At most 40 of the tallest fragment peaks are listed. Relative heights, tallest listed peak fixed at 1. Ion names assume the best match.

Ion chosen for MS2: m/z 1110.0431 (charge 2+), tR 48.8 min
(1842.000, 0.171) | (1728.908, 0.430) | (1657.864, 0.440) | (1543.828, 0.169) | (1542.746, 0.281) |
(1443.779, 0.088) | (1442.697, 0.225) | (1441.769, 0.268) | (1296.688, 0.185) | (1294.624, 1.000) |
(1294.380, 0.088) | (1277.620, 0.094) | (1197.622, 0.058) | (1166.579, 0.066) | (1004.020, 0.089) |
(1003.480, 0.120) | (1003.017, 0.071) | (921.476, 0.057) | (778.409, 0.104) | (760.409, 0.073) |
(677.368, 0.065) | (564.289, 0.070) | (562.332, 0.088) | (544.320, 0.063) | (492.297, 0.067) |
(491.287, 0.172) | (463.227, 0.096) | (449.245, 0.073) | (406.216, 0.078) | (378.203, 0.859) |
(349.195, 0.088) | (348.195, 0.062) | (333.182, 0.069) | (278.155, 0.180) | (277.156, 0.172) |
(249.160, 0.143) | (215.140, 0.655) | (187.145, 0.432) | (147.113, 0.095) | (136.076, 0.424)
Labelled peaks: 147.113 y1+, 278.155 y2+, 349.195 y3+, 406.216 y4+, 564.289 y6+, 1294.624 y12+, 1542.746 y14+, 215.140 b2+, 378.203 b3+, 491.287 b4+, 562.332 b5+, 677.368 b6+, 778.409 b7+, 1277.620 y12-NH3+, 544.320 b5-H2O+, 187.145 a2+, 249.160 internal LY-CO, 277.156 internal LY, 348.195 internal YLA, 136.076 imm Y
Peptide call: TLYLADTFPTNFRDSAGAMK
P(correct): 0.99
Molecular formula: C99H151N25O31S; Calculated monoisotopic mass: 2218.0729 Da; Precursor error: -0.5 ppm; From protein: Plasma serine protease inhibitor (SERPINA5, P05154); Protein positions: 151-170; Protein's organism: Homo sapiens; Measured neutral mass: 2218.072 Da; Order not fixed by the main ion series: T1-L2, P9-D14, S15-A16

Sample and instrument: Sample organism: Homo sapiens. Proteins were subjected to digestion with trypsin. Fragmented using HCD.